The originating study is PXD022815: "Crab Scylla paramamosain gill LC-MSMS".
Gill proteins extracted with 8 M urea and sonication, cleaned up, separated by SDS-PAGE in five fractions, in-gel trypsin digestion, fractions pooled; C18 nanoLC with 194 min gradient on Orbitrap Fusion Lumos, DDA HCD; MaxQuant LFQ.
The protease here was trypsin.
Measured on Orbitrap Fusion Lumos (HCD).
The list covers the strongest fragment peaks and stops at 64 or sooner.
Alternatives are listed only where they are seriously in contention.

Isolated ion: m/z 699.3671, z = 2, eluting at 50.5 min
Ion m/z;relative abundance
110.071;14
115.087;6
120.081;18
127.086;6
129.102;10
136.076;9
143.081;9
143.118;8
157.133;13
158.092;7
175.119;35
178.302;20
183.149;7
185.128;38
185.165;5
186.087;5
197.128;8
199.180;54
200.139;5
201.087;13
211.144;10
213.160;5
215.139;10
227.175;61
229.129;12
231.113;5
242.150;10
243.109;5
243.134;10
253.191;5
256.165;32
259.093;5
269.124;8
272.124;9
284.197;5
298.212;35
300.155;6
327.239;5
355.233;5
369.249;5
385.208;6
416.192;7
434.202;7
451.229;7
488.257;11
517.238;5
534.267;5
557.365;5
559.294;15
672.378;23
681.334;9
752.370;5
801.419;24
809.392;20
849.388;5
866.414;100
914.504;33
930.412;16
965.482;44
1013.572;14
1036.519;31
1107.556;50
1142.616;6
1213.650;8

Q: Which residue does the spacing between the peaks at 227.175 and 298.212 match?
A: The step is 71.037; alanine (A) has residue mass 71.037 and matches it.

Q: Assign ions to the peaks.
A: y1 = 175.119, y3 = 451.229, y8 = 930.412, b2 = 227.175, b3 = 298.212, b4 = 369.249, y1-NH3 = 158.092, y3-NH3 = 434.202, y4-CH4SO = 534.267, y5-CH4SO = 681.334, y6-CH4SO = 752.370, y7-CH4SO = 809.392, y8-CH4SO = 866.414, y9-CH4SO = 965.482, y10-CH4SO = 1036.519, y11-CH4SO = 1107.556, a2 = 199.180, int. GGA = 186.087, int. AAV = 242.150, int. LAA = 256.165, int. LAAV = 355.233, Imm-F = 120.081

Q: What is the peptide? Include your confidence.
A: ILAAVGGAFM(ox)FER, near certain, 99%

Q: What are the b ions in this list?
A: b2, b3 and b4.

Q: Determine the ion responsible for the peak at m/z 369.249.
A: The annotation at m/z 369.249 is b4, which stands for the first 4 residues (ILAA), charge 1+.